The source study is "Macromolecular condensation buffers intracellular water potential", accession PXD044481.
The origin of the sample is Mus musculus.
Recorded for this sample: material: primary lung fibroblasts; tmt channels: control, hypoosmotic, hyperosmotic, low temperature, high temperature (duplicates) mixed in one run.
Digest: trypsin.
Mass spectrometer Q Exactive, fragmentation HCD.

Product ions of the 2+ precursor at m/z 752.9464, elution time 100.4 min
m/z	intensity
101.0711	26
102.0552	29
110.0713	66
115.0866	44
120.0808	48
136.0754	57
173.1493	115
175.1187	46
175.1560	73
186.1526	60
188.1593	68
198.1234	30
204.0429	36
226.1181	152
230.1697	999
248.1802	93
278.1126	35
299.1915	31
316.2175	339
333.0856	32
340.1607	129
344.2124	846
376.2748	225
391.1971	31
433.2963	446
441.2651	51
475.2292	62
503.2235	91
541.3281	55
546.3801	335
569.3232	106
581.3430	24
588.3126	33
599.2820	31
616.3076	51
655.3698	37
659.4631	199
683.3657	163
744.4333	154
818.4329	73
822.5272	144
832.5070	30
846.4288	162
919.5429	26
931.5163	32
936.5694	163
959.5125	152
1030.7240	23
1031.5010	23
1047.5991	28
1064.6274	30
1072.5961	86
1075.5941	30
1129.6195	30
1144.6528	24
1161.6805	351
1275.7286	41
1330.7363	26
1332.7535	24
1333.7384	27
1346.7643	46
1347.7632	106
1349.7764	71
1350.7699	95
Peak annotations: y1 +K(+229.16) at 376.2748, y2 +G at 433.2963, y3 +L at 546.3801, y4 +L at 659.4631, y5 +Y at 822.5272, y6 +N at 936.5694, y7 +Q at 1064.6274, y8 +P at 1161.6805, y8^2+ at 581.3430, b1 +(+229.16)-N at 344.2124, b2 +P at 441.2651, b3 +Q at 569.3232, b4 +N at 683.3657, b5 +Y at 846.4288, b6 +L at 959.5125, b7 +L at 1072.5961, b8 +G at 1129.6195, y6-NH3 at 919.5429, y7-NH3 at 1047.5991, y8-NH3 at 1144.6528, a1 at 316.2175, a3 at 541.3281, a4 at 655.3698, a5 at 818.4329, a6 at 931.5163, p-NH3^2+ at 744.4333, internal PQ-CO at 198.1234, internal PQ at 226.1181, internal NY at 278.1126, internal PQN at 340.1607, internal NYL at 391.1971, internal PQNY at 503.2235, internal PQNYL at 616.3076, immonium Q at 101.0711, immonium Y at 136.0754, whole tag at 230.1697
Best hit: (+229.16)-NPQNYLLGK(+229.16)
Probability correct: 99%
Molecular formula: C63[13C]8H115N15[15N]2O18 | Theoretical neutral mass: 1503.8815 Da | Share of listed intensity explained: 81% | Backbone bonds with an ion: 8 of 8 | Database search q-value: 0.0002 | Taxon: Mus musculus | Stretches of unproven order: none